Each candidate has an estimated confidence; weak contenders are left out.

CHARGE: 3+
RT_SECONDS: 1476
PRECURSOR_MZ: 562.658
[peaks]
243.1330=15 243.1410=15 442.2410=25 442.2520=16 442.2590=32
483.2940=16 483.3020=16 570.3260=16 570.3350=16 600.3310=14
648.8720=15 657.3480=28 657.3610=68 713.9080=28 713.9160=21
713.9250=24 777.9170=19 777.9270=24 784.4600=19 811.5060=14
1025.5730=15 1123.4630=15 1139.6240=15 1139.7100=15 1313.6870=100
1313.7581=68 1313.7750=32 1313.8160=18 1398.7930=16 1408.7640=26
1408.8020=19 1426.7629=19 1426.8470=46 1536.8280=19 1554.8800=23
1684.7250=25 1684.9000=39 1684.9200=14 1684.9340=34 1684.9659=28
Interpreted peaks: 442.2410 = b4, 570.3350 = b5 +K, 784.4600 = b7 +LT, 600.3310 = b11^2, 657.3610 = b12^2 +N, 713.9080 = b13^2 +L, 1554.8800 = b14 +Q, 777.9270 = b14^2, 243.1330 = y2-NH3, 1408.8020 = b13-H2O, 1536.8280 = b14-H2O
Shortlist:
1. GRLDKLTVTSQNLQL | confident, 99%
Formula: C72H128N22O24 | Theoretical neutral mass: 1684.9472 Da | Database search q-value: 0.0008 | From protein: HLA class II histocompatibility antigen gamma chain (CD74, P04233) | Position in protein: 76-90 | Taxon: Homo sapiens | Precursor neutral mass: 1684.952 Da | Order not shown by the fragments: G1-D4, L6-T7, V8-Q11

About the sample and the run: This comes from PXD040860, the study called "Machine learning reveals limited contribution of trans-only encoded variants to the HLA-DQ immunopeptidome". Source species: Homo sapiens. Data were acquired on peptides that had not been treated with a protease. The experiment used TripleTOF 5600 as its mass spectrometer.